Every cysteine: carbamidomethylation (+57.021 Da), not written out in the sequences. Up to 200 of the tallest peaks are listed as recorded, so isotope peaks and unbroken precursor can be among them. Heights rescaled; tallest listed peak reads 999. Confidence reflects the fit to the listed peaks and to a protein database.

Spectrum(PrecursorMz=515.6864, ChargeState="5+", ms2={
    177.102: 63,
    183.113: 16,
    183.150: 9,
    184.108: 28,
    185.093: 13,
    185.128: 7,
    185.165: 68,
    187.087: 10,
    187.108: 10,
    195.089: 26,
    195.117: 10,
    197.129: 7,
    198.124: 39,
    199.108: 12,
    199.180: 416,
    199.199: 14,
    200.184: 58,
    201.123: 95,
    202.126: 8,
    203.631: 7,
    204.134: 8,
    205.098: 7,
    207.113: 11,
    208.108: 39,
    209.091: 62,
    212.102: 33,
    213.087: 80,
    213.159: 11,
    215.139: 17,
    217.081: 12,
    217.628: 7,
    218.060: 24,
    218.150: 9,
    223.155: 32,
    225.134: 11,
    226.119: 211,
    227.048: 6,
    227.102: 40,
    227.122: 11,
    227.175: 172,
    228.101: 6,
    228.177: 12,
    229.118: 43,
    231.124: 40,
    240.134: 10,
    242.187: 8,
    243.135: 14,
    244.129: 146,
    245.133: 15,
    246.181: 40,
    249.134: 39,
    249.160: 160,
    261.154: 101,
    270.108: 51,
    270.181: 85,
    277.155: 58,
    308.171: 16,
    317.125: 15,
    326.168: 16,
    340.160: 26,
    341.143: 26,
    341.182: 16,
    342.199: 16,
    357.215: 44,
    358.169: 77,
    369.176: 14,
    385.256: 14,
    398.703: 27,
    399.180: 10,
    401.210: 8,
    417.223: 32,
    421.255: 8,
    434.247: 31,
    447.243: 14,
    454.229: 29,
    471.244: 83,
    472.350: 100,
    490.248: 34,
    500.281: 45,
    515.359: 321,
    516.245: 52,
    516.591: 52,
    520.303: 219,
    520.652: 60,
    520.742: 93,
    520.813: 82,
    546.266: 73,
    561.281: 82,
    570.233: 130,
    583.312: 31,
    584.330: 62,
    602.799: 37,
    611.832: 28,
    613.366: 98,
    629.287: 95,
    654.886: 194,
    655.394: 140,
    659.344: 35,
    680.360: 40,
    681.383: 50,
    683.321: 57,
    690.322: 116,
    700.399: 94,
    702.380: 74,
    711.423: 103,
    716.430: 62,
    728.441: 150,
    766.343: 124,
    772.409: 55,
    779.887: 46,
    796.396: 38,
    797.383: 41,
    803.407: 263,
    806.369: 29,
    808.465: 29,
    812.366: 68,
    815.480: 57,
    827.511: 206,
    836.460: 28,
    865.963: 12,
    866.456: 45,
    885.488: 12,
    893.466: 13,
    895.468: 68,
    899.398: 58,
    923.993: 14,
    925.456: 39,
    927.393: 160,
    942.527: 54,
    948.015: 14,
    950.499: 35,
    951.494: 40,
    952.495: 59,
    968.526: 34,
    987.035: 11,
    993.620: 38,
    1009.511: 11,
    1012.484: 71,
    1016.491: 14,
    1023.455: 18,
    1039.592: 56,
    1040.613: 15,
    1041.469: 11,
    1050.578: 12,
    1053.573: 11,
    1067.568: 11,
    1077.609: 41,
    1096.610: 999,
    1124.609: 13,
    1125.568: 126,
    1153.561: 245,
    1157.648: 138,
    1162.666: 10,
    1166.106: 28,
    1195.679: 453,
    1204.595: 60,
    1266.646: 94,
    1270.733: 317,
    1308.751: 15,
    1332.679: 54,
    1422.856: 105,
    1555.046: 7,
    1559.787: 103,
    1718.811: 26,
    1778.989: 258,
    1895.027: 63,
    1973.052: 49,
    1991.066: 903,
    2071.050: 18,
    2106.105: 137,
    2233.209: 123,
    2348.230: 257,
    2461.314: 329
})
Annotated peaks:
1096.610: y10+
1991.066: y18+
1195.679: y11+
199.180: a2+
2461.314: y22+
1778.989: y16+
2348.230: y21+
1153.561: b10+
520.303: y9++
827.511: y7+
654.886: y12++
227.175: b2+
728.441: y6+
244.129: y2-NH3+
570.233: int PDYGH
1125.568: a10+
2233.209: y20+
711.423: y13++
261.154: y2+
201.123: int VT
1266.646: b11+
270.181: int LVG
471.244: b8-H2O++
213.087: int PD
358.169: int DKN
702.380: y19+++
185.165: int LV-CO
200.184: a2+ M+1
1039.592: y9+
942.527: y8+
270.108: int GPD
1973.052: y18-H2O+
357.215: y3-NH3+
229.118: int LD
212.102: int NP
583.312: b16+++
808.465: y15++
184.108: int NP-CO
1166.106: y21-NH3++
195.089: int GH
342.199: b3+
183.113: int VT-H2O
308.171: int GHI
1308.751: y12+
245.133: y2-NH3+ M+1
923.993: b17++
369.176: int VGPD
1016.491: b9+
185.093: int PD-CO
228.177: b2+ M+1
987.035: y18-H2O++
213.159: int LV
421.255: int GHIL
202.126: int VT M+1
ID: ILDKNPDYGHILVGPDVTRPINK
Conf.: 0.99
Modified residues: none | Theoretical neutral mass: 2573.3966 Da | Bond coverage: 17 of 22 | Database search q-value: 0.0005 | Protein match: Heparanase (NEMVEDRAFT_v1g242049, A7S0R9) | Species: Nematostella vectensis | Observed mass: 2573.396 Da

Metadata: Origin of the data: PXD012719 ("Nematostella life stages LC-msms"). Sample source (organism): Nematostella vectensis. The digestion used trypsin. MS instrument: Q Exactive. Multiply charged fragments may be listed at their singly charged m/z, since the data were charge-deconvoluted.